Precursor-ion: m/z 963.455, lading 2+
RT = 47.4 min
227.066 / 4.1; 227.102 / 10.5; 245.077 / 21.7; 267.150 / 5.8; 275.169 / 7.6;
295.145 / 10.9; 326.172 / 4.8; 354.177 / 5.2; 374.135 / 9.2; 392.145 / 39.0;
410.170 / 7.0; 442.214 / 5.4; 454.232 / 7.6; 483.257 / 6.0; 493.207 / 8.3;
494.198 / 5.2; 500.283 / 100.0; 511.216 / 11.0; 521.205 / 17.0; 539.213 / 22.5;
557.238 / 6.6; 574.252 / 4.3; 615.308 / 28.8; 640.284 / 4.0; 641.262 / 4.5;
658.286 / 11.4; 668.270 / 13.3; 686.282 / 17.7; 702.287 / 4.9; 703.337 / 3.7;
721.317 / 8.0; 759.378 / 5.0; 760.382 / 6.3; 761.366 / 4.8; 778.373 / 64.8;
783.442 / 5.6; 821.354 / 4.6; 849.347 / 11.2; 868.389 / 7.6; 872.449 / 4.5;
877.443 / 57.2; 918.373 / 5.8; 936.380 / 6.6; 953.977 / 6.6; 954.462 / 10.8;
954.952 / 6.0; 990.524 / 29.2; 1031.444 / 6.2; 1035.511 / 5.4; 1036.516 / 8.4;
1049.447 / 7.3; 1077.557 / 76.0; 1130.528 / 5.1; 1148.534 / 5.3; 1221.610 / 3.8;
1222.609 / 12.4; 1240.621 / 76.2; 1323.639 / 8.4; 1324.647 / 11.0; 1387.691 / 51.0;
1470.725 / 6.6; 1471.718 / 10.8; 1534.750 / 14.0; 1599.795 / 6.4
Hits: {"EDFFFYSLVYDPQQK": 0.99}
Share of listed intensity explained: 80%
Bonds covered: 11 of 14
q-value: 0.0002
Taxon: Mus musculus
Neutral mass: 1924.895 Da
Residues whose order the peaks leave open: E1-D2, P12-Q13, Q14-K15
Explained peaks:
b2-H2O 227.07
b2 245.08
internal FF-CO 267.15
y2 275.17
internal FF 295.15
internal PQQ 354.18
b3-H2O 374.14
b3 392.15
internal DFF 410.17
internal FFF 442.21
y4-NH3 483.26
y4 500.28
a4 511.22
b4-H2O 521.21
b4 539.21
internal DFFF 557.24
y5 615.31
a5 658.29
b5-H2O 668.27
b5 686.28
y6 778.37
a6 821.35
b6 849.35
y7 877.44
b7-H2O 918.37
b7 936.38
y8 990.52
b8-H2O 1031.44
y9 1077.56
b9-H2O 1130.53
b9 1148.53
y10-H2O 1222.61
y10 1240.62
y11 1387.69
y12 1534.75

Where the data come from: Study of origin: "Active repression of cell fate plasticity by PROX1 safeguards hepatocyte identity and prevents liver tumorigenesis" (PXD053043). The sample analysed here came from Mus musculus. Recorded for this sample: strain: C57BL/6N; extract: nuclear lysate immunoprecipitation. Protein cleavage by trypsin. Instrument: Orbitrap Exploris 480 (fragmentation by HCD).